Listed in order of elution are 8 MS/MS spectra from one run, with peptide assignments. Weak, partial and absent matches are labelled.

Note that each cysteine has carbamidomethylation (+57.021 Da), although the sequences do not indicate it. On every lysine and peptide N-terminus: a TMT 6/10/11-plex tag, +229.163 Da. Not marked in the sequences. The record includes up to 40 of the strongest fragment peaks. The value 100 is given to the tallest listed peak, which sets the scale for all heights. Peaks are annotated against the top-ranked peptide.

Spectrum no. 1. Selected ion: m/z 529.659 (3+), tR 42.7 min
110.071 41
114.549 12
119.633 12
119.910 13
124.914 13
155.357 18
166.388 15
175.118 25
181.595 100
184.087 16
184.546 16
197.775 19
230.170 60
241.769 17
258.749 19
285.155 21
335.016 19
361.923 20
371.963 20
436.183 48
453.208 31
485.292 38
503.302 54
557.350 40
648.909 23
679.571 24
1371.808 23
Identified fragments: no ion series assigned
Proposed peptide: not identified

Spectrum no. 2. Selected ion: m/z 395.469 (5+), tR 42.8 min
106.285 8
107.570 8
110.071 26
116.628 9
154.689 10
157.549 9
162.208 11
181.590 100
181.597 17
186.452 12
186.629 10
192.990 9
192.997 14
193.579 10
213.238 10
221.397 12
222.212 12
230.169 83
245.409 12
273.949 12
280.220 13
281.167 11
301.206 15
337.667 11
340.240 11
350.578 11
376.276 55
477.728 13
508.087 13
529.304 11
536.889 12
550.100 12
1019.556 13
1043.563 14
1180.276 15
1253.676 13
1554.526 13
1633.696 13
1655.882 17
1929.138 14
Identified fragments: no ion series assigned
Proposed peptide: not identified

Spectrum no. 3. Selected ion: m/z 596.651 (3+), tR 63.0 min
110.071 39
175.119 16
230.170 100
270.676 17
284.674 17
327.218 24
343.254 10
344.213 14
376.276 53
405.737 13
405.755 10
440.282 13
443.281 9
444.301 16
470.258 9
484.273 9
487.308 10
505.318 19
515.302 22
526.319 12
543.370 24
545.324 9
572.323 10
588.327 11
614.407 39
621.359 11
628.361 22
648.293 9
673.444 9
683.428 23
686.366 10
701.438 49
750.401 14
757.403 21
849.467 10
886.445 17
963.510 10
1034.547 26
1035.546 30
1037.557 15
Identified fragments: no ion series assigned
Proposed peptide: unassigned

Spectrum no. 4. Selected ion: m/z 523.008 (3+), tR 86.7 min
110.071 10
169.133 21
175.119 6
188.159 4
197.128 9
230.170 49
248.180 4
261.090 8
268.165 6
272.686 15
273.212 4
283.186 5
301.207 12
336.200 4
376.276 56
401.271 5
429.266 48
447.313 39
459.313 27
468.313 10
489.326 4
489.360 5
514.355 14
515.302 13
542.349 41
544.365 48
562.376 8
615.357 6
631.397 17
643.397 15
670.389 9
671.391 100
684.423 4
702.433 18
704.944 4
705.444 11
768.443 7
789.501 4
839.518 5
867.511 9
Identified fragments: 230.170 tag ion, 272.686 y(3)-H2O(2+), 283.186 b(3)-NH3(2+), 376.276 y(1), 468.313 b(2)-NH3, 544.365 y(3)-H2O, 562.376 y(3), 789.501 y(6)
Proposed peptide: VRPPVGGISVK - 60%
Probably co-isolated: AQLEPVASPAK, charge 3, m/z 523.65; its peaks: 429.266 b(2), 447.313 y(2), 542.349 b(3), 631.397 y(4), 671.391 b(4), 702.433 y(5), 768.443 b(5), 867.511 b(6)

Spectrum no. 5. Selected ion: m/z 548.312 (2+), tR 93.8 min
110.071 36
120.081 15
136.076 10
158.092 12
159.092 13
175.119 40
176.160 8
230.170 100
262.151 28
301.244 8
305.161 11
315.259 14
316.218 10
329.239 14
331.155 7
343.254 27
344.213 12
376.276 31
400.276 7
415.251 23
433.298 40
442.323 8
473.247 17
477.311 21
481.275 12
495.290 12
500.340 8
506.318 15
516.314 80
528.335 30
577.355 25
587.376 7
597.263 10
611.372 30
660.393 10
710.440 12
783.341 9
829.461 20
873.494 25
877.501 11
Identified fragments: 120.081 immonium F, 158.092 y(1)-NH3, 175.119 y(1), 230.170 tag ion, 305.161 y(2)-NH3, 316.218 a(1), 344.213 b(1), 415.251 b(2), 500.340 a(3), 516.314 precursor-CH4SO(2+), 528.335 b(3), 611.372 b(4)-CH4SO, 710.440 b(5)-CH4SO
Proposed peptide: NALM[Oxidation]VFR - 50%

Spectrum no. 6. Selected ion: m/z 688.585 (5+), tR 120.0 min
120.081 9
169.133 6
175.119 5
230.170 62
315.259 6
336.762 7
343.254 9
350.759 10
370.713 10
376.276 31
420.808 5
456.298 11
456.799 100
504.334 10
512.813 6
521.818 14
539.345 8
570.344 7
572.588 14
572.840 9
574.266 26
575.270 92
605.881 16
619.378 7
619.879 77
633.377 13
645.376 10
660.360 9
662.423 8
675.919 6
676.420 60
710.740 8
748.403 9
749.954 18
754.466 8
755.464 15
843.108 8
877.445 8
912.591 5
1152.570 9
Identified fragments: no ion series assigned
Proposed peptide: none found

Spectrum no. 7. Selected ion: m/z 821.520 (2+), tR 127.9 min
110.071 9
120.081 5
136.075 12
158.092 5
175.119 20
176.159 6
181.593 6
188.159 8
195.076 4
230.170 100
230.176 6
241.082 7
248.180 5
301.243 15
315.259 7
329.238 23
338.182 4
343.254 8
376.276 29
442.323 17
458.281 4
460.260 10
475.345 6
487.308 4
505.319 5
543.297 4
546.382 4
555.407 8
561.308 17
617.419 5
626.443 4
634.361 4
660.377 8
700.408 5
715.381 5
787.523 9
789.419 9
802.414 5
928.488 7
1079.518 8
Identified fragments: no ion series assigned
Proposed peptide: unknown

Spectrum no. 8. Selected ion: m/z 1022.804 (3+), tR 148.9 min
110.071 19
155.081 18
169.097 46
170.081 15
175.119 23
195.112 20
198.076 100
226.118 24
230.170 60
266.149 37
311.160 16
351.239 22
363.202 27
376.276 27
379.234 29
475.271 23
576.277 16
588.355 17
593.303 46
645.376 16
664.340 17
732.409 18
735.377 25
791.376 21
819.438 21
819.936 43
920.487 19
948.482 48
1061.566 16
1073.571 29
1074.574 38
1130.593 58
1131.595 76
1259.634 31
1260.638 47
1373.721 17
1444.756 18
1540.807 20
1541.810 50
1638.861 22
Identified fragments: no ion series assigned
Proposed peptide: unassigned

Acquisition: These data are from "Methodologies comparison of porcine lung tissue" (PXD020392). This one is from Sus scrofa domesticus. Digestion enzyme: trypsin. The measurements used Orbitrap Fusion Lumos as the mass spectrometer and HCD for fragmentation.